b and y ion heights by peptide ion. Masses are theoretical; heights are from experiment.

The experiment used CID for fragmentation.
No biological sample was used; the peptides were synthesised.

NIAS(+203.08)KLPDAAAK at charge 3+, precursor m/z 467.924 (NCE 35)
228.13 10 b_2
286.66 1 y_6(2+)
343.20 1 y_7(2+)
415.73 1 b_6(2+)
552.30 1 y_9(2+)
572.30 5 y_6
587.82 100 y_10(2+)
589.28 5 b_4
644.36 1 y_11(2+)

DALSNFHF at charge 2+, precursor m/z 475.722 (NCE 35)
166.09 2 y_1
187.07 29 b_2
300.16 33 b_3
303.15 5 y_2
382.69 42 y_6(2+)
387.19 10 b_4
418.21 3 y_7(2+)
450.21 10 y_3
501.23 2 b_5
564.26 16 y_4
648.30 1 b_6
651.29 100 y_5
764.37 47 y_6
785.36 2 b_7

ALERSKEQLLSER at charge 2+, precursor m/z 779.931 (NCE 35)
304.16 2 y_2
314.17 4 b_3
373.21 4 y_6(2+)
391.19 14 y_3
437.74 2 y_7(2+)
470.27 24 b_4
471.75 6 b_8(2+)
501.78 2 y_8(2+)
504.28 16 y_4
528.30 4 b_9(2+)
545.30 10 y_9(2+)
557.30 8 b_5
584.84 4 b_10(2+)
617.36 16 y_5
623.35 100 y_10(2+)
628.35 4 b_11(2+)
685.40 33 b_6
687.87 12 y_11(2+)
692.88 4 b_12(2+)
744.41 6 y_12(2+)
745.42 90 y_6
814.44 39 b_7
874.46 29 y_7
942.50 14 b_8
1002.56 22 y_8
1055.58 16 b_9
1089.59 61 y_9
1168.67 24 b_10
1255.70 6 b_11
1384.74 59 b_12

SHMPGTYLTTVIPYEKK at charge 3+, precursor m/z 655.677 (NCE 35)
225.10 15 b_2
275.21 4 y_2
284.16 1 y_4(2+)
332.69 1 y_5(2+)
356.14 23 b_3
387.67 1 b_7(2+)
389.23 3 y_6(2+)
404.25 1 y_3
438.76 1 y_7(2+)
444.21 6 b_8(2+)
489.29 4 y_8(2+)
494.73 3 b_9(2+)
510.21 4 b_5
539.81 5 y_9(2+)
545.26 7 b_10(2+)
567.31 28 y_4
594.79 4 b_11(2+)
596.35 6 y_10(2+)
611.26 5 b_6
664.37 28 y_5
677.88 2 y_11(2+)
699.86 1 b_13(2+)
728.41 2 y_12(2+)
756.92 3 y_13(2+)
774.32 10 b_7
777.45 28 y_6
781.39 2 b_14(2+)
805.45 100 y_14(2+)
845.91 2 b_15(2+)
870.97 87 y_15(2+)
876.52 21 y_7
887.41 6 b_8
909.96 2 b_16(2+)
977.57 9 y_8
988.46 3 b_9
1078.61 7 y_9
1089.50 1 b_10
1188.57 3 b_11
1301.66 3 b_12

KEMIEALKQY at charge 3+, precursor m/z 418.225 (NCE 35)
182.08 54 y_1
251.64 4 b_4(2+)
276.16 20 y_4(2+)
310.14 90 y_2
311.68 66 y_5(2+)
316.16 68 b_5(2+)
351.68 86 b_6(2+)
376.20 12 y_6(2+)
389.19 22 b_3
408.22 62 b_7(2+)
438.23 62 y_3
472.27 6 b_8(2+)
502.27 58 b_4
536.30 100 b_9(2+)
551.32 46 y_4
622.36 66 y_5
631.31 52 b_5
702.35 30 b_6
751.40 4 y_6
943.53 12 b_8

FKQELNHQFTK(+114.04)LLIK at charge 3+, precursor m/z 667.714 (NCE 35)
202.62 2 b_3(2+)
243.69 5 y_4(2+)
260.20 17 y_2
267.14 3 b_4(2+)
276.17 33 b_2
364.76 2 y_5(2+)
373.28 16 y_3
404.23 16 b_3
415.28 8 y_6(2+)
449.23 12 b_7(2+)
486.36 17 y_4
488.81 7 y_7(2+)
513.26 31 b_8(2+)
533.27 10 b_4
552.84 12 y_8(2+)
586.80 31 b_9(2+)
621.37 40 y_9(2+)
637.32 27 b_10(2+)
646.36 45 b_5
678.39 8 y_10(2+)
728.50 12 y_5
734.94 25 y_11(2+)
758.39 15 b_11(2+)
760.40 15 b_6
799.46 41 y_12(2+)
814.93 9 b_12(2+)
829.55 33 y_6
863.49 100 y_13(2+)
871.47 57 b_13(2+)
897.46 26 b_7
927.53 39 y_14(2+)
976.62 42 y_7
1025.52 3 b_8
1104.68 11 y_8
1172.58 3 b_9
1241.74 2 y_9
1273.63 1 b_10
1355.78 1 y_10

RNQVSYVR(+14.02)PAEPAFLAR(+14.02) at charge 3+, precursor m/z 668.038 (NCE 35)
189.13 5 y_1
260.17 3 y_2
260.67 1 y_4(2+)
271.15 3 b_2
344.71 4 y_6(2+)
373.26 5 y_3
374.69 1 b_6(2+)
399.21 4 b_3
409.23 1 y_7(2+)
424.22 2 b_7(2+)
444.75 2 y_8(2+)
493.28 12 y_9(2+)
498.28 6 b_4
509.28 30 b_8(2+)
520.32 6 y_4
557.81 4 b_9(2+)
578.34 9 y_10(2+)
585.31 17 b_5
591.36 7 y_5
593.33 14 b_10(2+)
627.87 6 y_11(2+)
657.85 94 b_11(2+)
688.41 95 y_6
706.38 3 b_12(2+)
709.40 7 y_12(2+)
741.89 39 b_13(2+)
748.37 25 b_6
752.92 17 y_13(2+)
802.45 17 y_14(2+)
815.43 61 b_14(2+)
817.46 16 y_7
847.44 35 b_7
866.48 31 y_15(2+)
871.97 58 b_15(2+)
888.49 12 y_8
907.49 83 b_16(2+)
923.50 78 y_16(2+)
985.55 100 y_9

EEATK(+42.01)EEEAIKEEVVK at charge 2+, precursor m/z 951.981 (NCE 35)
330.13 3 b_3
345.25 10 y_3
431.18 2 b_4
458.28 2 y_8(2+)
474.29 20 y_4
494.71 1 b_8(2+)
522.80 1 y_9(2+)
530.23 5 b_9(2+)
586.77 3 b_10(2+)
587.32 2 y_10(2+)
601.28 8 b_5
603.33 30 y_5
650.82 6 b_11(2+)
651.84 3 y_11(2+)
715.34 3 b_12(2+)
730.33 14 b_6
731.43 81 y_6
736.90 33 y_12(2+)
779.86 6 b_13(2+)
787.42 51 y_13(2+)
822.94 100 y_14(2+)
829.39 9 b_14(2+)
844.51 44 y_7
859.37 9 b_7
878.93 10 b_15(2+)
887.46 28 y_15(2+)
915.55 55 y_8
988.41 9 b_8
1044.59 46 y_9
1059.45 21 b_9
1172.53 33 b_10
1173.64 83 y_10
1300.63 5 b_11
1302.68 83 y_11
1429.67 19 b_12
1472.78 24 y_12
1558.71 20 b_13
1573.83 8 y_13
1644.87 4 y_14
1657.78 20 b_14
1756.85 11 b_15

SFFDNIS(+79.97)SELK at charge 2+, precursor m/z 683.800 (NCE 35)
235.11 20 b_2
260.20 13 y_2
322.14 2 y_5(2+)
378.68 3 y_6(2+)
382.18 14 b_3
389.24 10 y_3
435.70 4 y_7(2+)
476.27 19 y_4
493.22 7 y_8(2+)
497.20 19 b_4
566.75 88 y_9(2+)
611.25 16 b_5
640.28 90 y_10(2+)
643.27 100 y_5
724.33 31 b_6
756.35 17 y_6
870.40 27 y_7
978.36 1 b_8
985.42 53 y_8
1107.40 5 b_9
1132.49 65 y_9
1220.49 8 b_10

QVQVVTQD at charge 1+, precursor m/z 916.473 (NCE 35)
262.10 1 y_2
356.19 12 b_3
363.15 5 y_3
455.26 39 b_4
462.22 7 y_4
554.33 100 b_5
561.29 13 y_5
655.38 42 b_6
689.35 26 y_6
783.44 79 b_7
788.41 7 y_7

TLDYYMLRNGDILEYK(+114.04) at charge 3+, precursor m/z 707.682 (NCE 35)
215.14 7 b_2
261.16 14 y_1
330.17 9 b_3
390.22 5 y_5(2+)
424.22 23 y_2
476.24 1 y_7(2+)
493.23 4 b_4
528.76 5 b_8(2+)
533.26 4 y_8(2+)
553.26 6 y_3
585.78 4 b_9(2+)
611.31 11 y_9(2+)
614.29 5 b_10(2+)
656.29 5 b_5
666.35 26 y_4
667.86 14 y_10(2+)
671.81 19 b_11(2+)
728.35 12 b_12(2+)
733.38 19 y_11(2+)
779.43 17 y_5
784.89 11 b_13(2+)
787.33 3 b_6
814.91 18 y_12(2+)
849.41 26 b_14(2+)
894.46 7 y_6
896.44 32 y_13(2+)
900.42 4 b_7
930.95 13 b_15(2+)
951.48 4 y_7
953.95 100 y_14(2+)
1010.50 5 y_15(2+)
1056.52 2 b_8
1065.52 8 y_8
1170.56 1 b_9
1227.58 1 b_10
1342.61 1 b_11

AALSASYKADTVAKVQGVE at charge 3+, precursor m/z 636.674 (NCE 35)
256.17 1 b_3
304.15 5 y_3
343.20 2 b_4
396.72 2 b_8(2+)
414.23 3 b_5
415.24 3 y_8(2+)
432.21 2 y_4
465.77 1 y_9(2+)
489.75 2 b_10(2+)
501.27 1 b_6
531.28 4 y_5
540.27 8 b_11(2+)
589.81 11 b_12(2+)
625.32 16 b_13(2+)
659.37 7 y_6
664.33 1 b_7
689.37 1 b_14(2+)
704.38 4 y_13(2+)
730.41 25 y_7
738.91 14 b_15(2+)
747.89 6 y_14(2+)
783.41 8 y_15(2+)
802.94 46 b_16(2+)
826.93 14 y_16(2+)
829.48 3 y_8
831.45 22 b_17(2+)
863.46 2 b_9
880.98 100 b_18(2+)
883.47 7 y_17(2+)
978.49 2 b_10
1079.54 4 b_11
1178.61 4 b_12
1249.64 3 b_13

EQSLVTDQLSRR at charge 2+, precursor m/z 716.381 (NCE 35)
258.11 3 b_2
331.22 3 y_2
345.14 4 b_3
387.71 3 y_6(2+)
418.25 2 y_3
438.24 4 y_7(2+)
458.22 5 b_4
487.77 4 y_8(2+)
531.34 3 y_4
544.31 11 y_9(2+)
557.29 7 b_5
587.83 22 y_10(2+)
629.33 3 b_11(2+)
651.86 77 y_11(2+)
658.34 3 b_6
659.39 100 y_5
773.37 15 b_7
774.42 12 y_6
875.47 5 y_7
974.54 4 y_8
1087.62 2 y_9
1174.65 2 y_10
1257.64 16 b_11